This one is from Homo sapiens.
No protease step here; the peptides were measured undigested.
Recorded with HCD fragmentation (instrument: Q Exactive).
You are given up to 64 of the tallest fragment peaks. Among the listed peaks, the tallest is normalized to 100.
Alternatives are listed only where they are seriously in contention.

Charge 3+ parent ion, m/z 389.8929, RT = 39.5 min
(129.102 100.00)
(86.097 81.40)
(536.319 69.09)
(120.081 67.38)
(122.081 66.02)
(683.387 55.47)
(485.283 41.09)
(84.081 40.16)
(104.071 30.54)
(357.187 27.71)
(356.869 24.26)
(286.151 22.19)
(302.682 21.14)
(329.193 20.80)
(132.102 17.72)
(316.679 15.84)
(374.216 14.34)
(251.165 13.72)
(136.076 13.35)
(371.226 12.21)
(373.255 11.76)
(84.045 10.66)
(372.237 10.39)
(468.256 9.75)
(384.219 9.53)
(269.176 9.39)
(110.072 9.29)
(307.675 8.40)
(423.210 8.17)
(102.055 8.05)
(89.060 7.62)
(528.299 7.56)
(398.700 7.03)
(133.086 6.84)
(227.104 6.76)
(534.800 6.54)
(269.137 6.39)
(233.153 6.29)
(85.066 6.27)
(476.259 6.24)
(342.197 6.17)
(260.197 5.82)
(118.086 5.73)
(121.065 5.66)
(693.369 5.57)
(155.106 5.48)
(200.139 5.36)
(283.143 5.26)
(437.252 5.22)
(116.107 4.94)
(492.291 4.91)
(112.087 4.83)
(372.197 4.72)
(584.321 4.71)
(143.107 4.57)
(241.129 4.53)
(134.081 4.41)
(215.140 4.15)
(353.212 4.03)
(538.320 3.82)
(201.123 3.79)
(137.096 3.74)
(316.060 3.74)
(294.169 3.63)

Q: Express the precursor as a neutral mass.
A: That works out to 1166.657 Da: (m/z − 1.00728) × 3.

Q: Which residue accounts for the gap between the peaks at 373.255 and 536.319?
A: Between the peaks lies a gap of 163.064, matching tyrosine (Y), for which the residue mass is 163.063.

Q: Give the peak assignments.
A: 84.045 [imm(E-H2O)] | 84.081 [imm(K-NH3)] | 102.055 [imm(E)] | 112.087 [imm(R-NH3)] | 118.086 [y1] | 120.081 [imm(F)] | 136.076 [imm(Y)] | 286.151 [b2] | 307.675 [b5-H2O^2] | 316.679 [b5^2] | 329.193 [a3] | 342.197 [y5^2] | 357.187 [b3] | 373.255 [y3] | 384.219 [p-NH3^3] | 468.256 [b4-NH3] | 476.259 [b7^2] | 485.283 [b4] | 536.319 [y4] | 683.387 [y5]

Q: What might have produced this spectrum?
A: REAKFYRVV
Match confidence: very strong

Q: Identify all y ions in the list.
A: y1, y3, y4 and y5.

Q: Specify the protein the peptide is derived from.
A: E3 ubiquitin-protein ligase listerin (LTN1, O94822), residues 217 to 225.